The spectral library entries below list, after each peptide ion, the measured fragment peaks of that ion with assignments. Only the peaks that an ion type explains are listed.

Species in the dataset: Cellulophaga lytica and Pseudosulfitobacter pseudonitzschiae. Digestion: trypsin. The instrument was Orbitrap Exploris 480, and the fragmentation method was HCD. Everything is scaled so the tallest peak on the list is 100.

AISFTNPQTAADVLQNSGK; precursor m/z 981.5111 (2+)
- 1328.681   100 [y13]
- 931.485   31 [y9]
- 1103.575   29 [y11]
- 665.344   28 [y13²⁺ iso1]
- 646.354   26 [y6]
- 1002.519   25 [y10]
- 341.219   22 [internal VLQ]
- 664.843   20 [y13²⁺]
- 860.444   18 [y8]
- 1442.737   18 [y14]
- 533.269   17 [y5]
- 728.384   16 [y7-NH3]
- 129.102   14 [y1-H2O]
- 120.081   13 [immonium F]
- 405.207   11 [y4]
- 157.134   11 [a2]
Confidence: 90%